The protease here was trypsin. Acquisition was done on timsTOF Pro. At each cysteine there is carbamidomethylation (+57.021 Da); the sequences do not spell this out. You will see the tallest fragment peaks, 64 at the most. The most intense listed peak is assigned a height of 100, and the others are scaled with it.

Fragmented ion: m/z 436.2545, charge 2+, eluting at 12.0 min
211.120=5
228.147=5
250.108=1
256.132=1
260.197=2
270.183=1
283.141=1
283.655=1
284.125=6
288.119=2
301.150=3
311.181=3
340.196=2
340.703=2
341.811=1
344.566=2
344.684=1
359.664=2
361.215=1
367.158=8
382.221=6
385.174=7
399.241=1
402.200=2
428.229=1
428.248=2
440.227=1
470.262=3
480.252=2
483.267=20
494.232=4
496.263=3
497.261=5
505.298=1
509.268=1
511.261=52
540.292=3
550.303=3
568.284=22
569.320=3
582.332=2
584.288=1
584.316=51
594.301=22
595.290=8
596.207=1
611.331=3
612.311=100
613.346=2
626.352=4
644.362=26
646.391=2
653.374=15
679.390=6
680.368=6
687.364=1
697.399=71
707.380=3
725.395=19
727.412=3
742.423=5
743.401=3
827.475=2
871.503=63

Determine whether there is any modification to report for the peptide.
None to report.

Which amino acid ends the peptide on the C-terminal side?
Lysine (K).

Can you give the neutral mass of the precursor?
Neutral mass: 870.494 Da; formula: (m/z − 1.00728) × 2.

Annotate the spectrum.
260.197 = y2 +IK, 644.362 = y6, 228.147 = b2 +AR, 382.221 = b4 +PG, 511.261 = b5 +E, 256.132 = b5^2, 612.311 = b6 +T, 725.395 = b7 +I, 626.352 = y6-H2O, 211.120 = b2-NH3, 494.232 = b5-NH3, 594.301 = b6-H2O, 595.290 = b6-NH3, 707.380 = b7-H2O, 483.267 = a5, 584.316 = a6, 697.399 = a7, 871.503 = parent, 284.125 = PGE internal, 288.119 = GET internal, 311.181 = RPG internal, 385.174 = PGET internal, 440.227 = RPGE internal

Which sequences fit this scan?
ARPGETIK (very high)

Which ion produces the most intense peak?
Identity of m/z 612.311: b6 - the first 6 residues (ARPGET), charge 1+.

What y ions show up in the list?
y2 and y6.

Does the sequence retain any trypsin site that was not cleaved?
None.